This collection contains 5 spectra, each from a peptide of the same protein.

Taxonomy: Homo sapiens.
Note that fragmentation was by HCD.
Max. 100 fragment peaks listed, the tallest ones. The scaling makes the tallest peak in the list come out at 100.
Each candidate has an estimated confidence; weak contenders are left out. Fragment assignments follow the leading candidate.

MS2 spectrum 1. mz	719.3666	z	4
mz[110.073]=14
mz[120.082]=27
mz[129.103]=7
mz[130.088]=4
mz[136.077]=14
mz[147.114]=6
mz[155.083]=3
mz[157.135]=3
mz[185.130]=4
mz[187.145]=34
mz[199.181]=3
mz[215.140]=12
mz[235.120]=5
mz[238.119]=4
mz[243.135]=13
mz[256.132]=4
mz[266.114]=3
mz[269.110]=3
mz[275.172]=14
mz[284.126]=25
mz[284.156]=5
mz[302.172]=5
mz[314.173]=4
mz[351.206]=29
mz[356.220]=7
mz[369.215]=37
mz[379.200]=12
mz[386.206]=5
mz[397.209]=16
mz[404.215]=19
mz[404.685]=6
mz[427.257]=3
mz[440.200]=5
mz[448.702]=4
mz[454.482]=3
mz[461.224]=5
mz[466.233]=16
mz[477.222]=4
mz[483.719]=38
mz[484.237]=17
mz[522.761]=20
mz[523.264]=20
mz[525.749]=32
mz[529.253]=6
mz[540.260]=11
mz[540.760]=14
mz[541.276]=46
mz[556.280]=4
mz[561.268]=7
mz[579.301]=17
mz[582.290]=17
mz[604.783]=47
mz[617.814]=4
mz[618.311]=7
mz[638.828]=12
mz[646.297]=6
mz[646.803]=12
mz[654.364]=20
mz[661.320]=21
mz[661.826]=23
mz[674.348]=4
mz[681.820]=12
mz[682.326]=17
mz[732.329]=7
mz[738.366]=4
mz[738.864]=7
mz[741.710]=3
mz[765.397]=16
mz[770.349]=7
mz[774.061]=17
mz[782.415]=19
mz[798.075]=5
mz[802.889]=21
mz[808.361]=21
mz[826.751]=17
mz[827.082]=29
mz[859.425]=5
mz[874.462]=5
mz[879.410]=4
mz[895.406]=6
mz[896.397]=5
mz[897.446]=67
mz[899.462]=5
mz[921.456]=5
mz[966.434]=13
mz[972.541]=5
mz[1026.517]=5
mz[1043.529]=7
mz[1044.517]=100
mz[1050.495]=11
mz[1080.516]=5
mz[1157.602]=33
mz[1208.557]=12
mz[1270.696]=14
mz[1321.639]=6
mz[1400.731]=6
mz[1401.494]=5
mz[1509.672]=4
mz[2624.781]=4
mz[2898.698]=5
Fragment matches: 147.11 is y1 +K | 275.17 is y3 +GA | 404.22 is y4 +E | 541.28 is y5 +H | 654.36 is y6 +L | 782.42 is y7 +Q | 897.45 is y8 +D | 1044.52 is y9 +F | 522.76 is y9(2+) | 1157.60 is y10 +L | 579.30 is y10(2+) | 1270.70 is y11 +L | 1043.53 is y18(2+) | 741.71 is y19(3+) +H | 774.06 is y20(3+) +P | 826.75 is y22(3+) +SA | 284.13 is b3 +[-17.0265]-QAT | 397.21 is b4 +I | 484.24 is b5 +S | 529.25 is b10(2+) | 646.30 is b12(2+) +AY | 681.82 is b13(2+) +A | 738.37 is b14(2+) +L | 802.89 is b15(2+) +E | 859.43 is b16(2+) +L | 129.10 is y1-H2O | 130.09 is y1-NH3 | 386.21 is y4-H2O | 523.26 is y5-H2O | 765.40 is y7-NH3 | 1026.52 is y9-H2O | 266.11 is b3-H2O | 379.20 is b4-H2O | 466.23 is b5-H2O | 155.08 is a2 | 256.13 is a3 | 369.22 is a4 | 157.14 is int AL-CO | 185.13 is int AL | 187.15 is int TI-CO | 215.14 is int TI | 235.12 is int PH | 243.14 is int LE | 269.11 is int HM | 302.17 is int TIS | 314.17 is int ALE | 356.22 is int LEL | 427.26 is int ALEL | 110.07 is H immonium | 120.08 is F immonium | 136.08 is Y immonium | 682.33 is b13(2+) iso1 | 738.86 is b14(2+) iso1 | 827.08 is y22(3+) iso1
Putative IDs: {"[-17.0265]-QATISAPHMHAYALELLFDQLHEGAK": "99%"}

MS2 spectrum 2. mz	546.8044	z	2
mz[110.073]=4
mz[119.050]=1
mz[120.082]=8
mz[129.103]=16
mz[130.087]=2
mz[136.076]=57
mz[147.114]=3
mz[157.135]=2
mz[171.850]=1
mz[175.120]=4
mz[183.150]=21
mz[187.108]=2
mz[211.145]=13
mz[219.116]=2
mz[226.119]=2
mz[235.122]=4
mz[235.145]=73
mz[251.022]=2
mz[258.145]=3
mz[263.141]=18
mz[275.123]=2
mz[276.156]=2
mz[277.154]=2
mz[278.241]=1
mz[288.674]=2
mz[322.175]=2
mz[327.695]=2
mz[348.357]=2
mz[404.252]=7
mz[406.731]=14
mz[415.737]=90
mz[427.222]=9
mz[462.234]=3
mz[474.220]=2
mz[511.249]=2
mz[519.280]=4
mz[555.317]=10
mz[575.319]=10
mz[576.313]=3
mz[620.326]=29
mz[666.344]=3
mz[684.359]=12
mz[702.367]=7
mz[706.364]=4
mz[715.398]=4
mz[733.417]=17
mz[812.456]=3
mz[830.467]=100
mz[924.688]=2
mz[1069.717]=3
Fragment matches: 147.11 is y1 +K | 276.16 is y2 +E | 404.25 is y3 +K | 519.28 is y4 +D | 620.33 is y5 +T | 733.42 is y6 +L | 830.47 is y7 +P | 415.74 is y7(2+) | 263.14 is b2 +YV | 129.10 is y1-H2O | 130.09 is y1-NH3 | 258.15 is y2-H2O | 715.40 is y6-H2O | 812.46 is y7-H2O | 406.73 is y7-H2O(2+) | 235.15 is a2 | 183.15 is int PL-CO | 211.15 is int PL | 427.22 is int PLTD | 474.22 is int TDKE | 555.32 is int PLTDK | 684.36 is int PLTDKE | 136.08 is Y immonium
Putative IDs: {"YVPLTDKEK": "99%"}

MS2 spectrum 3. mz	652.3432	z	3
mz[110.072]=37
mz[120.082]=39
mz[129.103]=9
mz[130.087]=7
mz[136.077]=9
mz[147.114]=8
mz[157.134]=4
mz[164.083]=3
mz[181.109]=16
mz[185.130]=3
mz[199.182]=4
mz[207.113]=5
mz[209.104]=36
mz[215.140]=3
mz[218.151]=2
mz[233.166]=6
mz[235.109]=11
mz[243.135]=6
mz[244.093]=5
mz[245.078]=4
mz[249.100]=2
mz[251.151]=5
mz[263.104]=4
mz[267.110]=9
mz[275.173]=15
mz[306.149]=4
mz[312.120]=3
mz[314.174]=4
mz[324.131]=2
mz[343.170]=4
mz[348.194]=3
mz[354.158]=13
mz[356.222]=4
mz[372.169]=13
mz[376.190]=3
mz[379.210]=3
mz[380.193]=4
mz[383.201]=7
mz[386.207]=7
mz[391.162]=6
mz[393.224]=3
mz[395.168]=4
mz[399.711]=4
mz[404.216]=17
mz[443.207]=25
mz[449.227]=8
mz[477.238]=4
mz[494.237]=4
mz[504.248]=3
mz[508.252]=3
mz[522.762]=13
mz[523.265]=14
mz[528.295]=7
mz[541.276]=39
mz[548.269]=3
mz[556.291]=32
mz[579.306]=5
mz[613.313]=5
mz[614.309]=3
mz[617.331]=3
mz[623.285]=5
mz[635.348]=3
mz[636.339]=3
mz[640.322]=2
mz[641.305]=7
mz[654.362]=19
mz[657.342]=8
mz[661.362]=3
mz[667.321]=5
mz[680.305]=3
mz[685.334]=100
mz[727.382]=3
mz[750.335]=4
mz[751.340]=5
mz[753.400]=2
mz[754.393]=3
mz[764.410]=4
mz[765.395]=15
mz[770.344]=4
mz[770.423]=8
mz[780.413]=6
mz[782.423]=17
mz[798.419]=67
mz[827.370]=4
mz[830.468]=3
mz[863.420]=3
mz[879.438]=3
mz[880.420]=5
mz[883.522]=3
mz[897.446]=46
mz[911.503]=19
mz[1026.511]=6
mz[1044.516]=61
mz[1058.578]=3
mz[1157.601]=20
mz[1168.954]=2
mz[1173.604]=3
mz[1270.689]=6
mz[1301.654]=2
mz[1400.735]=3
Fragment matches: 147.11 is y1 +K | 218.15 is y2 +A | 275.17 is y3 +G | 404.22 is y4 +E | 541.28 is y5 +H | 654.36 is y6 +L | 782.42 is y7 +Q | 897.45 is y8 +D | 449.23 is y8(2+) | 1044.52 is y9 +F | 522.76 is y9(2+) | 1157.60 is y10 +L | 579.31 is y10(2+) | 1270.69 is y11 +L | 209.10 is b2 +HA | 372.17 is b3 +Y | 443.21 is b4 +A | 556.29 is b5 +L | 685.33 is b6 +E | 343.17 is b6(2+) | 798.42 is b7 +L | 399.71 is b7(2+) | 911.50 is b8 +L | 1058.58 is b9 +F | 1173.60 is b10 +D | 1301.65 is b11 +Q | 129.10 is y1-H2O | 130.09 is y1-NH3 | 386.21 is y4-H2O | 523.27 is y5-H2O | 764.41 is y7-H2O | 765.40 is y7-NH3 | 383.20 is y7-NH3(2+) | 879.44 is y8-H2O | 880.42 is y8-NH3 | 1026.51 is y9-H2O | 354.16 is b3-H2O | 667.32 is b6-H2O | 780.41 is b7-H2O | 181.11 is a2 | 528.30 is a5 | 657.34 is a6 | 770.42 is a7 | 157.13 is int AL-CO | 185.13 is int AL | 207.11 is int AY-CO | 215.14 is int LE-CO | 235.11 is int AY | 243.14 is int LE | 244.09 is int DQ | 249.10 is int HE-H2O | 251.15 is int LH | 263.10 is int FD | 267.11 is int HE | 306.15 is int AYA | 314.17 is int ALE | 324.13 is int HEG | 348.19 is int YAL | 356.22 is int LEL | 376.19 is int LFD | 379.21 is int QLH | 380.19 is int LHE | 391.16 is int FDQ | 395.17 is int HEGA | 477.24 is int YALE | 494.24 is int DQLH | 504.25 is int LFDQ | 508.25 is int QLHE | 110.07 is H immonium | 120.08 is F immonium | 136.08 is Y immonium
Putative IDs: {"HAYALELLFDQLHEGAK": "99%"}

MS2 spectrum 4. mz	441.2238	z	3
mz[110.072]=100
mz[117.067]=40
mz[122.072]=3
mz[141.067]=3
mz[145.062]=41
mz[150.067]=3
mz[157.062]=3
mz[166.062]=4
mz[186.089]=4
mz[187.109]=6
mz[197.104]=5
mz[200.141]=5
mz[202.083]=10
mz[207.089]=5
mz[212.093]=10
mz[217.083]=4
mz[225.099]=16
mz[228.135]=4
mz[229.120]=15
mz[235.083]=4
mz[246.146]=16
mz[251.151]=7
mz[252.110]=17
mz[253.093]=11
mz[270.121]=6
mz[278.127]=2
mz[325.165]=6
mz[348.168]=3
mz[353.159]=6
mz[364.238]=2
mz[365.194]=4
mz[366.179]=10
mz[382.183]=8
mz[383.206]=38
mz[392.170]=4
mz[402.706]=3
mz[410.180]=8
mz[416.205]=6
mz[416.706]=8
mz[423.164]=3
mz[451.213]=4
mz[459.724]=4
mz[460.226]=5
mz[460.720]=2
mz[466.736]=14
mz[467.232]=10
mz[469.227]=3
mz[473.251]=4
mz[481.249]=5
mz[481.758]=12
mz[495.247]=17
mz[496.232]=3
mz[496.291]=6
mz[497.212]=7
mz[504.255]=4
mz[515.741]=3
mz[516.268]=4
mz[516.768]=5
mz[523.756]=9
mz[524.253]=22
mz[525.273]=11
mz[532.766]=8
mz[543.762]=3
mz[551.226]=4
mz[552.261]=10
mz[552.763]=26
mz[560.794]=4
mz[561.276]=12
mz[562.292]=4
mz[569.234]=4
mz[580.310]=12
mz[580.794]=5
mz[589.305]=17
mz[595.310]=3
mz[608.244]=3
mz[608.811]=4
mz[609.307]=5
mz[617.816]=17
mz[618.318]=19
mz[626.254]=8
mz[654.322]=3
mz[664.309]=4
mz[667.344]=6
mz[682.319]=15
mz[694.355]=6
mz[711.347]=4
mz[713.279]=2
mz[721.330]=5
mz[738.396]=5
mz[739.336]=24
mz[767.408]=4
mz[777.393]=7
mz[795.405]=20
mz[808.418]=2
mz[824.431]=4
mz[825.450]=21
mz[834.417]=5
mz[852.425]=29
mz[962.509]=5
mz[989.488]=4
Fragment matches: 246.15 is y2 +NL | 383.21 is y3 +H | 496.29 is y4 +I | 825.45 is y7 +SEL | 962.51 is y8 +H | 481.76 is y8(2+) | 525.27 is y9(2+) +S | 560.79 is y10(2+) +A | 589.31 is y11(2+) +G | 617.82 is y12(2+) +G | 145.06 is b2 +SG | 202.08 is b3 +G | 497.21 is b6 +ASH | 228.14 is y2-H2O | 229.12 is y2-NH3 | 365.19 is y3-H2O | 366.18 is y3-NH3 | 808.42 is y7-NH3 | 473.25 is y8-NH3(2+) | 516.27 is y9-H2O(2+) | 580.79 is y11-NH3(2+) | 608.81 is y12-H2O(2+) | 609.31 is y12-NH3(2+) | 117.07 is a2 | 186.09 is int GGA | 197.10 is int SH-CO | 207.09 is int SH-H2O | 217.08 is int SE | 225.10 is int SH | 251.15 is int IH | 252.11 is int HN | 353.16 is int GASH | 364.24 is int LIH | 110.07 is H immonium | 618.32 is y12(2+) iso1
Putative IDs: {"SGGASHSELIHNL": "99%"}

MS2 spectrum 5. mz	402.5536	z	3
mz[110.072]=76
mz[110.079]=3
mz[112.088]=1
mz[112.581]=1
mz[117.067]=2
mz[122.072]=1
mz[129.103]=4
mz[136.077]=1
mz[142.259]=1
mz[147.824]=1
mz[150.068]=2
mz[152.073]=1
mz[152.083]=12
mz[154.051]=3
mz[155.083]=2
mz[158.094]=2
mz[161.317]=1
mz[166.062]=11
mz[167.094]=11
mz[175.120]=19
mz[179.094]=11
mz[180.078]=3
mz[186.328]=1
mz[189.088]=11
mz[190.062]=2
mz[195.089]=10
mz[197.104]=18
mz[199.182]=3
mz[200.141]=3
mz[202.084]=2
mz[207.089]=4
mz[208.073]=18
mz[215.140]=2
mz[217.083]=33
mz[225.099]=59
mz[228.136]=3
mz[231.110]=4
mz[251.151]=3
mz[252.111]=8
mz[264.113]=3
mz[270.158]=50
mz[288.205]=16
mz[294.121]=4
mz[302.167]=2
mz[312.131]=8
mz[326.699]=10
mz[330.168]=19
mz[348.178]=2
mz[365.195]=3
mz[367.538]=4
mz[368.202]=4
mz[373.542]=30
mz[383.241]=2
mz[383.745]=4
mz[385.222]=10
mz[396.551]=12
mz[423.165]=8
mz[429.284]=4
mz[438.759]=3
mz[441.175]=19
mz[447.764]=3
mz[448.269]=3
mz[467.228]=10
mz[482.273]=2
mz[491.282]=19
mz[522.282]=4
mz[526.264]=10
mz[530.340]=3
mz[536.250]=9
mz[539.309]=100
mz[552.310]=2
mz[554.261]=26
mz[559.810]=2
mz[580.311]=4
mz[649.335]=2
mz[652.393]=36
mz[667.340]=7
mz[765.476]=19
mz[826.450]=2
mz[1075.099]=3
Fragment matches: 175.12 is y1 +R | 288.21 is y2 +L | 539.31 is y4 +HN | 270.16 is y4(2+) | 652.39 is y5 +I | 326.70 is y5(2+) | 765.48 is y6 +L | 383.24 is y6(2+) | 447.76 is y7(2+) +E | 491.28 is y8(2+) +S | 559.81 is y9(2+) +H | 373.54 is y9(3+) | 225.10 is b2 +SH | 312.13 is b3 +S | 441.18 is b4 +E | 554.26 is b5 +L | 667.34 is b6 +I | 158.09 is y1-NH3 | 385.22 is y3-NH3 | 522.28 is y4-NH3 | 438.76 is y7-H2O(2+) | 482.27 is y8-H2O(2+) | 207.09 is b2-H2O | 294.12 is b3-H2O | 423.17 is b4-H2O | 536.25 is b5-H2O | 649.34 is b6-H2O | 197.10 is a2 | 526.26 is a5 | 396.55 is p-H2O(3+) | 189.09 is int SE-CO | 200.14 is int NL-CO | 217.08 is int SE | 228.14 is int NL | 251.15 is int IH | 252.11 is int HN | 330.17 is int SEL | 365.20 is int IHN | 467.23 is int HSEL | 110.07 is H immonium | 112.09 is R-NH3 immonium | 448.27 is y7(2+) iso1
Putative IDs: {"SHSELIHNLR": "99%"}

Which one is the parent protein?
Protein-L-isoaspartate(D-aspartate) O-methyltransferase (PCMT1, P22061).

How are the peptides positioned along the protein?
SGGASHSELIHNL (5-17), SHSELIHNLR (9-18), QATISAPHMHAYALELLFDQLHEGAK (56-81), HAYALELLFDQLHEGAK (65-81), YVPLTDKEK (213-221).

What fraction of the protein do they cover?
Residues covered: 49; residues in the protein: 227; coverage: 22%.